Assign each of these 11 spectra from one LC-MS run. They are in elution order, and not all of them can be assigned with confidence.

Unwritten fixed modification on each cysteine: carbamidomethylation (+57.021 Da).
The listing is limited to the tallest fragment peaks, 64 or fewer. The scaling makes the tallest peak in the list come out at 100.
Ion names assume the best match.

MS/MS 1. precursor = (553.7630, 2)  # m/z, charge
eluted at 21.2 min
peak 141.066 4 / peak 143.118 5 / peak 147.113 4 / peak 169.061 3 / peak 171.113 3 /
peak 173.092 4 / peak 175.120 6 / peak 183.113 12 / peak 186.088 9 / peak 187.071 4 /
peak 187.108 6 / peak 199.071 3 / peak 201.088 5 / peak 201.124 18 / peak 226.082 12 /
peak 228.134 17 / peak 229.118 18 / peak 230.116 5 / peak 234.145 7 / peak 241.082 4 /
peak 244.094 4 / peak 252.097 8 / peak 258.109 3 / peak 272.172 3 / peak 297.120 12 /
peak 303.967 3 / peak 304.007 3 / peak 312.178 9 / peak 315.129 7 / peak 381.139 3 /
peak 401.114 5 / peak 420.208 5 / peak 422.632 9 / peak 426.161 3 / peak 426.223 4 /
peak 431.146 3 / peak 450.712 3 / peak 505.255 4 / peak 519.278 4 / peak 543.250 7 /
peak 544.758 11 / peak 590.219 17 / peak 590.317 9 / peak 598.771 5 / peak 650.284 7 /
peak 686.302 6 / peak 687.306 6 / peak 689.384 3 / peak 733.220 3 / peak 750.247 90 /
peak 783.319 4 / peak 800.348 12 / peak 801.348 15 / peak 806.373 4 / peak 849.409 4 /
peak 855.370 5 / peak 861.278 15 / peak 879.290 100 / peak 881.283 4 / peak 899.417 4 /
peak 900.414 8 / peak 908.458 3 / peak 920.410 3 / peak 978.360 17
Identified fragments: 147.11 (y1), 234.15 (y2), 420.21 (y4), 519.28 (y5), 590.32 (y6), 689.38 (y7), 849.41 (y8), 258.11 (b2), 241.08 (b2-NH3), 401.11 (b3-NH3), 855.37 (b8-H2O), 230.12 (a2), 544.76 (prec-H2O++)
Proposed peptides:
- QECVAVADSK, 90%
Modifications: only the fixed ones; From protein: E3 ubiquitin-protein ligase (DTX3L, E1BH71); Protein positions: 306-315; Observed mass: 1105.511 Da
Probable co-eluting peptide: ENAEEGQVNMENHR (3+), giving 175.12 (y1), 244.09 (b2), 312.18 (y2), 315.13 (b3), 426.22 (y3), 686.30 (y5), 800.35 (y6), 899.42 (y7)

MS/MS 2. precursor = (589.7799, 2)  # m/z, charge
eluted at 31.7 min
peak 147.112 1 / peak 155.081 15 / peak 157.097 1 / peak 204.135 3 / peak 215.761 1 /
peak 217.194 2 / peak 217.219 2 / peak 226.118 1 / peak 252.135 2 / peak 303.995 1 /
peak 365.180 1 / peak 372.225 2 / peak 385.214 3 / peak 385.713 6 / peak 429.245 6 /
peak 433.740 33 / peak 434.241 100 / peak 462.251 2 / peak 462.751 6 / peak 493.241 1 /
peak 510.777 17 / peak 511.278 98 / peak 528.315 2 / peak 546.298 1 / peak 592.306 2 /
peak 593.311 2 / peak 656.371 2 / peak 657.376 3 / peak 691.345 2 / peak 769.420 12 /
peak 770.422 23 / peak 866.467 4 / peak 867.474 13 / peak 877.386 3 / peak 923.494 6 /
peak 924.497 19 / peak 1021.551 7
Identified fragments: 546.30 (y4), 877.39 (y7)
Proposed peptides:
- STISDEEIER, 60%
Observed mass: 1177.545 Da

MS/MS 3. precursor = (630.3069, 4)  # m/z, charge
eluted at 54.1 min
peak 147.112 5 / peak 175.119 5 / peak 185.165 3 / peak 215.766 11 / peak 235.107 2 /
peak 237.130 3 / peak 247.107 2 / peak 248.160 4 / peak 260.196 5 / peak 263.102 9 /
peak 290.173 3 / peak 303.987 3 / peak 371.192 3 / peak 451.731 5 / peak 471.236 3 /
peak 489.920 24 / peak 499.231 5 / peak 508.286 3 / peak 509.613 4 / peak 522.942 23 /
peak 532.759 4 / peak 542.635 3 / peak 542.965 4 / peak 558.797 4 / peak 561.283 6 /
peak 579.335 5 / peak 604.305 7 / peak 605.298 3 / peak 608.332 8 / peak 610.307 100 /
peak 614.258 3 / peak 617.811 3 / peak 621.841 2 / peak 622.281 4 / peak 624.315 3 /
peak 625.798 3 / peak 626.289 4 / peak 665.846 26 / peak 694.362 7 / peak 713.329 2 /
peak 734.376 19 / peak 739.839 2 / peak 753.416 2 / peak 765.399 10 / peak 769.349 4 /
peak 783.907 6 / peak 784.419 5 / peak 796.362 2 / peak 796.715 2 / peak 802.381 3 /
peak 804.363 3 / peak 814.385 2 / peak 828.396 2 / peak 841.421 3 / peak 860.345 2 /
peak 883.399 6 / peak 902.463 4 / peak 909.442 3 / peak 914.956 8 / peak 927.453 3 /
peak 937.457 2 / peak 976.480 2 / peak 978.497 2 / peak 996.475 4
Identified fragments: 147.11 (y1), 248.16 (y2), 617.81 (y10++), 739.84 (y12++), 804.36 (y13++), 883.40 (y15++), 769.35 (y20+++), 802.38 (y21+++), 753.42 (b7), 604.31 (b16+++), 185.17 (a2), 625.80 (prec-H2O++++)
Proposed peptides:
- IVRPGTEGTEEDARWLTDEDTK, 90%
Modifications: none; From protein: Protein OS-9 (OS9, Q3MHX6); Protein positions: 595-616; Observed mass: 2517.198 Da

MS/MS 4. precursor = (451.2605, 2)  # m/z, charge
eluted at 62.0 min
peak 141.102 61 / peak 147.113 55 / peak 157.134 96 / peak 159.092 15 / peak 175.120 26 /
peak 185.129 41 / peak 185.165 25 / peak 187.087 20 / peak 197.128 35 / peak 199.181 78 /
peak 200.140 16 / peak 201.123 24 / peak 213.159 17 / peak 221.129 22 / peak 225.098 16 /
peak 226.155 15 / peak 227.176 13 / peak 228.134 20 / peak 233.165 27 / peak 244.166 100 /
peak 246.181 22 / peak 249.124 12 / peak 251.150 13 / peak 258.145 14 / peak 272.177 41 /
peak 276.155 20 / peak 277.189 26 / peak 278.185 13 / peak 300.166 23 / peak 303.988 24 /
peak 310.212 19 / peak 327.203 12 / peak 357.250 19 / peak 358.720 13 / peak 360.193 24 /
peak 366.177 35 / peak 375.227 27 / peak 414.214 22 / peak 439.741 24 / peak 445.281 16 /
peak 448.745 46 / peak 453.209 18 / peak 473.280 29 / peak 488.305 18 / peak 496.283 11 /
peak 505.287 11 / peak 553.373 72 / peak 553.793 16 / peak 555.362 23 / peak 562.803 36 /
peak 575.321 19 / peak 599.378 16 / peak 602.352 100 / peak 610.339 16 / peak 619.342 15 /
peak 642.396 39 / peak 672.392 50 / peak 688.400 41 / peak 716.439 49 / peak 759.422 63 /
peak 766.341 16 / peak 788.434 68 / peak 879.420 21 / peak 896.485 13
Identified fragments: 147.11 (y1), 276.16 (y2), 375.23 (y3), 488.31 (y4), 602.35 (y5), 788.43 (y6), 300.17 (b2), 414.21 (b3), 258.15 (y2-H2O), 272.18 (a2), 327.20 (internal NIV), 159.09 (imm(W))
Proposed peptides:
- LWNIVEK, 99%
Modifications: none; Observed mass: 900.506 Da

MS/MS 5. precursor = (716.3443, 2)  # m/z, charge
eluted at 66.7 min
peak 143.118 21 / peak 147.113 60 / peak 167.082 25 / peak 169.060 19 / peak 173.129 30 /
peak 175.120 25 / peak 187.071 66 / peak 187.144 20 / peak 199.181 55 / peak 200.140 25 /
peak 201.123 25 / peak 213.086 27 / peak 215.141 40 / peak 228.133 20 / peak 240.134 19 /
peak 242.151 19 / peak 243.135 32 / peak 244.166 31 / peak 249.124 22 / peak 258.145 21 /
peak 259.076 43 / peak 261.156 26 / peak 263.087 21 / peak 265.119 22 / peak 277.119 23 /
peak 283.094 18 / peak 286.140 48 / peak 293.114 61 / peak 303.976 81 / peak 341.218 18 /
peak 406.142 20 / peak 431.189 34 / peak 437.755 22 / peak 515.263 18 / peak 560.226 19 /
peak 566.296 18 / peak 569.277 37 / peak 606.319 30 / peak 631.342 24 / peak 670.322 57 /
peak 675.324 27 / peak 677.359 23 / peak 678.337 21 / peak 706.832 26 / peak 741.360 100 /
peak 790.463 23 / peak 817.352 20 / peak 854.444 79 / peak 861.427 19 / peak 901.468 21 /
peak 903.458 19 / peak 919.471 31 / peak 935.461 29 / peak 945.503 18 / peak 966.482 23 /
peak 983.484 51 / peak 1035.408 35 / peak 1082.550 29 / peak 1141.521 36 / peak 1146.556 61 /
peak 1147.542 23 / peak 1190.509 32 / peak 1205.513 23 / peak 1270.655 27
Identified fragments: 147.11 (y1), 569.28 (y4), 670.32 (y5), 741.36 (y6), 854.44 (y7), 983.48 (y8), 1146.56 (y9), 187.07 (b2), 286.14 (b3), 277.12 (y2-NH3), 677.36 (y6-CH4SO), 1082.55 (y9-CH4SO), 169.06 (b2-H2O), 431.19 (b4-H2O), 258.15 (a3)
Proposed peptides:
- EGVYELATFQM[+15.9949]K, 90%
Modifications: oxidation on M11; Observed mass: 1430.674 Da

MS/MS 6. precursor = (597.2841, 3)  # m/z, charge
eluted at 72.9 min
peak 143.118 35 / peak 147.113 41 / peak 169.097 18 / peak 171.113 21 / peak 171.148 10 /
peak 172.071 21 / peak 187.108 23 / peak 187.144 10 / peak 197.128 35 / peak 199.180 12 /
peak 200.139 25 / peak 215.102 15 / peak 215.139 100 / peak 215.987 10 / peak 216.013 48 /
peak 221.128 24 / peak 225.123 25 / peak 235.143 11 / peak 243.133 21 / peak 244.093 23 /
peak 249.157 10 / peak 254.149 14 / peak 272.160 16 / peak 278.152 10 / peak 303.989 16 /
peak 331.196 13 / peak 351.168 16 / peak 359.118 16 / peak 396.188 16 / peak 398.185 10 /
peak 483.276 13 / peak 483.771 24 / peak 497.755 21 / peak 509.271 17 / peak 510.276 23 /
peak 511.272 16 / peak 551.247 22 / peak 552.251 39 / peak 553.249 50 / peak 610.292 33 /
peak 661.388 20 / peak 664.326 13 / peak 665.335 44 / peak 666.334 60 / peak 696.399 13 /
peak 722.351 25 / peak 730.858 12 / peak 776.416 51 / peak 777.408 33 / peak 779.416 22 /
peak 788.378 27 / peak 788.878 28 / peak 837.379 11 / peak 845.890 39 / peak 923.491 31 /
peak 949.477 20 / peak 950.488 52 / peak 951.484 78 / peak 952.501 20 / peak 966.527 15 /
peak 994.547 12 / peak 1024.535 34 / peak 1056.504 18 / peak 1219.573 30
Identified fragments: 147.11 (y1), 1056.50 (y8), 1219.57 (y9), 610.29 (y9++), 730.86 (y11++), 788.38 (y12++), 845.89 (y13++), 215.10 (b2), 951.48 (y7-H2O), 722.35 (y11-NH3++), 837.38 (y13-NH3++), 187.11 (a2), 359.12 (internal DDQ), 788.88 (y12++ M+1)
Proposed peptides:
- VDDQIYSEFRENFK, 90%
Modifications: none; Observed mass: 1788.830 Da
Probable co-eluting peptide: GITFDSGGISIK (2+), giving 171.11 (b2), 272.16 (b3), 661.39 (y7), 776.42 (y8), 1024.54 (y10)

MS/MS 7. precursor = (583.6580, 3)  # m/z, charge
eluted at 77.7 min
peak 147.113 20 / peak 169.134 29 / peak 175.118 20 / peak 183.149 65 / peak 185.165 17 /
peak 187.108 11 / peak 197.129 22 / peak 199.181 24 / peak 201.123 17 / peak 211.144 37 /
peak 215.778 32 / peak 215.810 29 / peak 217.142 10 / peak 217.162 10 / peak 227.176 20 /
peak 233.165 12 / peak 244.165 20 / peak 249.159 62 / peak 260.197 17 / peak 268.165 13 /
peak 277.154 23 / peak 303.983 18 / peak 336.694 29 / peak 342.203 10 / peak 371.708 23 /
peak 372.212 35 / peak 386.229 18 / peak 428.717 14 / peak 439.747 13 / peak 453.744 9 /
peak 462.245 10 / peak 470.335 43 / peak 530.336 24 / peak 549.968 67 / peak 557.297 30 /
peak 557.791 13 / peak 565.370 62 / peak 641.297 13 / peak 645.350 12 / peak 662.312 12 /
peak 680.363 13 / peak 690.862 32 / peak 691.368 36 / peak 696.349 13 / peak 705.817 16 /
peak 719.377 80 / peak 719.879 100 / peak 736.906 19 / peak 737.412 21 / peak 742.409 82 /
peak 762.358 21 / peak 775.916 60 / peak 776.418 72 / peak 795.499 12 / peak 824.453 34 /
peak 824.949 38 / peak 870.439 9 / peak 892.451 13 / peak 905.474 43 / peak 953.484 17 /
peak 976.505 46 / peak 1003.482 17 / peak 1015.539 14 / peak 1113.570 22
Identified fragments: 147.11 (y1), 260.20 (y2), 470.34 (y4), 795.50 (y7), 680.36 (y12++), 736.91 (y13++), 277.15 (b2), 249.16 (a2), 737.41 (y13++ M+1)
Proposed peptides:
- YLISDQPHPIDPLLK, 90%
Modifications: none; From protein: Cullin associated and neddylation dissociated 2 (putative) (CAND2, E1BNE2); Protein positions: 996-1010; Observed mass: 1747.952 Da
Probable co-eluting peptide: VPLGPGLHAYPDELIR (3+), giving 175.12 (y1), 197.13 (b2), 742.41 (y6), 905.47 (y7), 976.51 (y8), 1113.57 (y9)

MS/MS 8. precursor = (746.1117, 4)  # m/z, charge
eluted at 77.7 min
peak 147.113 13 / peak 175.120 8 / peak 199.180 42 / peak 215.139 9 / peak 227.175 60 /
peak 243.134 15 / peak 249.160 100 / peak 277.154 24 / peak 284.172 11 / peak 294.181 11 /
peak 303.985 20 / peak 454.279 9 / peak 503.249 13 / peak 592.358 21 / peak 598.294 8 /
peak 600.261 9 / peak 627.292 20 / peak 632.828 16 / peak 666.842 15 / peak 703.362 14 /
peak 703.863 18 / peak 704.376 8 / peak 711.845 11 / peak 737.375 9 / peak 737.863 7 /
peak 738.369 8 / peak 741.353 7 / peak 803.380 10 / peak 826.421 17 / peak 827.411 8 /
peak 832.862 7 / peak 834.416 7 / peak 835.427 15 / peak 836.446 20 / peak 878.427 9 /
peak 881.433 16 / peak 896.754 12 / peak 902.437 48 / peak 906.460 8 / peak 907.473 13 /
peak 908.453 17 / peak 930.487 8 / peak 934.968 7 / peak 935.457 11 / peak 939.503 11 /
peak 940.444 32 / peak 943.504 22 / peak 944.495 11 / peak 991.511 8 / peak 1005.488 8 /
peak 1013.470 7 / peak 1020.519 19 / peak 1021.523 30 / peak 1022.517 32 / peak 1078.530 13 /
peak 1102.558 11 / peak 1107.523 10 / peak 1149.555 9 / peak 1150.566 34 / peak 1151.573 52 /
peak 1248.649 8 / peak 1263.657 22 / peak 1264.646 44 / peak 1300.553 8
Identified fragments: 147.11 (y1), 284.17 (y2), 454.28 (y4), 943.50 (y9), 703.36 (y13++), 940.44 (y17++), 627.29 (y17+++), 1078.53 (y19++), 902.44 (y25+++), 277.15 (b2), 826.42 (b8), 939.50 (b9), 1102.56 (b10), 1013.47 (y18-NH3++), 249.16 (a2), 703.86 (y13++ M+1)
Proposed peptides:
- YIANLGHGLYPDM[+15.9949]DPEHVGAFVDAVHK, 90%
Modifications: oxidation on M13; From protein: Uroporphyrinogen decarboxylase (UROD, A0AAA9RWR1); Protein positions: 333-359; Observed mass: 2980.418 Da

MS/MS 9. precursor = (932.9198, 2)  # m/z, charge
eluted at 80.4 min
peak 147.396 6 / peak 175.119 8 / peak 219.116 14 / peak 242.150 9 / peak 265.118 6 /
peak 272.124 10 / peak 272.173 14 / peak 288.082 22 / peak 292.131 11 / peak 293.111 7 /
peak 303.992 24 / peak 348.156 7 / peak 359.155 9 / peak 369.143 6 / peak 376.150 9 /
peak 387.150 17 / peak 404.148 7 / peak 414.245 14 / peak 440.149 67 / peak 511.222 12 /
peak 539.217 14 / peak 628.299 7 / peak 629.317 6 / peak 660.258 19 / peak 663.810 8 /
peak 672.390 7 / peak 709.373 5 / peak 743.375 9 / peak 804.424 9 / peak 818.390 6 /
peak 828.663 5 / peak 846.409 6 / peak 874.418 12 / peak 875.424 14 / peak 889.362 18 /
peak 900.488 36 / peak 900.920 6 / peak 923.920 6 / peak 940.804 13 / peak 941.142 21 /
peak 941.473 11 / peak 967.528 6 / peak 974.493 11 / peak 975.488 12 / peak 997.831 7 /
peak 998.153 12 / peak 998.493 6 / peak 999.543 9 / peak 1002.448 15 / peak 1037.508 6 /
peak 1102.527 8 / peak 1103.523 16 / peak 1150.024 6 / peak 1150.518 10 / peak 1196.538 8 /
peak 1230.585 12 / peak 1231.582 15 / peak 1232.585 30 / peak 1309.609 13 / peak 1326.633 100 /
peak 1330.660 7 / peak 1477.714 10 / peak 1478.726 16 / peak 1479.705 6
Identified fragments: 292.13 (y2), 660.26 (y5), 889.36 (y7), 1002.45 (y8), 1326.63 (y11), 663.81 (y11++), 293.11 (b2), 440.15 (b3), 539.22 (b4), 1309.61 (y11-NH3), 376.15 (b3-CH4SO), 265.12 (a2), 511.22 (a4), 900.92 (prec-CH4SO++), 923.92 (prec-H2O++)
Proposed peptides:
- YEM[+15.9949]VPNLLTQHCACI, 99%
Modifications: oxidation on M3; From protein: Inhibin alpha chain (INHA, P07994); Protein positions: 346-360; Observed mass: 1863.825 Da
Probable co-eluting peptide: DDGVFVQEVMQNSPAAR (2+), giving 175.12 (y1), 288.08 (b3), 387.15 (b4), 414.25 (y4), 743.38 (y7), 874.42 (y8), 1102.53 (y10), 1230.59 (y11)

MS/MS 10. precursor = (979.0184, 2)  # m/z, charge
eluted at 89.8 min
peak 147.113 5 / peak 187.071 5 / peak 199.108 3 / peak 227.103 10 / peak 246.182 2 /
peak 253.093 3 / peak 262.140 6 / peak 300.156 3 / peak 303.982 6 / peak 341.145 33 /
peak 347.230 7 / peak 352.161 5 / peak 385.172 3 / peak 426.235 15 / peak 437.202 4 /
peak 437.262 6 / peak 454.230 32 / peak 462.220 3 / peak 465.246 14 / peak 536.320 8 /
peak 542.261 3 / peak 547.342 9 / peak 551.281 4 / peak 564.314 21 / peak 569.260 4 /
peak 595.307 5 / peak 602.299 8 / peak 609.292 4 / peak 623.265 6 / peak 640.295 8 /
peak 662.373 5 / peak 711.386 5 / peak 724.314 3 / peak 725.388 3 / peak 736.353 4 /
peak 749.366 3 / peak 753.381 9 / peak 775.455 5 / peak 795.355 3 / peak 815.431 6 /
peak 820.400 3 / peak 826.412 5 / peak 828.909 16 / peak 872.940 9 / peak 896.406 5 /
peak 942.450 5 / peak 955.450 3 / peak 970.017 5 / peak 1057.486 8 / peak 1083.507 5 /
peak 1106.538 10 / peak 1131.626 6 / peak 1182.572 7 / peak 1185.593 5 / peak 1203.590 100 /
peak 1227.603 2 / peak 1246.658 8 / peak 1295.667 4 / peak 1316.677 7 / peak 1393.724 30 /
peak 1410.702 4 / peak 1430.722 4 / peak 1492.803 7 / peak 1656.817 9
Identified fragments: 147.11 (y1), 246.18 (y2), 347.23 (y3), 547.34 (y5), 662.37 (y6), 775.46 (y7), 1131.63 (y10), 1246.66 (y11), 1393.72 (y12), 1492.80 (y13), 815.43 (y14++), 872.94 (y15++), 465.25 (b4), 564.31 (b5), 711.39 (b6), 826.41 (b7), 955.45 (b8), 1083.51 (b9), 542.26 (b9++), 1182.57 (b10), 1295.67 (b11), 1410.70 (b12), 749.37 (b13++), 536.32 (a5), 970.02 (prec-H2O++), 352.16 (internal VDH)
Proposed peptides:
- LVDHVFDEQVIDSLTVK, 99%
Modifications: none; From protein: Dolichyl-diphosphooligosaccharide--protein glycosyltransferase subunit 1 (RPN1, A0AAA9TFB6); Protein positions: 450-466; Observed mass: 1956.022 Da
Probable co-eluting peptide: DAIPENLPPLTADFAEDK (2+), giving 187.07 (b2), 262.14 (y2), 300.16 (b3), 462.22 (y4), 609.29 (y5), 640.30 (b6), 724.31 (y6), 753.38 (b7), 795.36 (y7), 896.41 (y8), 1106.54 (y10), 1203.59 (y11), 1316.68 (y12), 1430.72 (y13), 1656.82 (y15)

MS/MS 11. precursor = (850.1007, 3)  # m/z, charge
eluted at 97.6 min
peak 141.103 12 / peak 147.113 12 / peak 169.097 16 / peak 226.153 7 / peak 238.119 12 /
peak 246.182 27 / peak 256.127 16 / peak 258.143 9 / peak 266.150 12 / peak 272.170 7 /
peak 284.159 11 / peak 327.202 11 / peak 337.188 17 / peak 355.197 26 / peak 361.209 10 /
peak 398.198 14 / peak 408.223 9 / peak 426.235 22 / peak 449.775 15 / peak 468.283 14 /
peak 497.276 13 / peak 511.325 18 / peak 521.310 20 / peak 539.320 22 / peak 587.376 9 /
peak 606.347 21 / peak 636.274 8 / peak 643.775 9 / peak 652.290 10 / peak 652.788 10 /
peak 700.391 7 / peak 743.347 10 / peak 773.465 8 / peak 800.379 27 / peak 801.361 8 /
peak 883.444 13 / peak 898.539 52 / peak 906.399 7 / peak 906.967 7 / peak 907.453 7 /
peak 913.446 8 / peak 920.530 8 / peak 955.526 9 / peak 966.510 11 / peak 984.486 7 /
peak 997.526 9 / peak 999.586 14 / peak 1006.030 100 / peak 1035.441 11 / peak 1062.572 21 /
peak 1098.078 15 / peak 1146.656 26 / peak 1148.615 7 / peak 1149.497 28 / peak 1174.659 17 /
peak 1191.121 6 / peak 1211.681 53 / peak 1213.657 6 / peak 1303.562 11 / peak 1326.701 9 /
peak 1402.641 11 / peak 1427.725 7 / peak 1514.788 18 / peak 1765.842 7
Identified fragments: 147.11 (y1), 898.54 (y8), 449.78 (y8++), 999.59 (y9), 1146.66 (y10), 700.39 (y13++), 743.35 (b6), 906.40 (b7), 1035.44 (b8), 1149.50 (b9), 1303.56 (b11), 652.29 (b11++), 1402.64 (b12), 643.78 (b11-NH3++), 652.79 (b11++ M+1)
Proposed peptides:
- DGDRLWYENPGVFTPAQLTQIK, 90%
Modifications: none; From protein: Lactoperoxidase (PXDN, A0A3Q1LMN6); Protein positions: 1242-1263; Observed mass: 2547.280 Da
Probable co-eluting peptide: APSVALPTAQVSTDPGHFSVLLDVK (3+), giving 169.10 (b2), 246.18 (y2), 256.13 (b3), 355.20 (b4), 361.21 (y3), 426.24 (b5), 539.32 (b6), 587.38 (y5), 1211.68 (y11), 1326.70 (y12), 1514.79 (y14)

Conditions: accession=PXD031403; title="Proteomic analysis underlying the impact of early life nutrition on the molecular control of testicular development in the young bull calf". Organism(s): Bos taurus. Sample conditions: material: testes parenchyma. The sample was digested using trypsin. The spectra come from Q Exactive, and fragmentation was by HCD.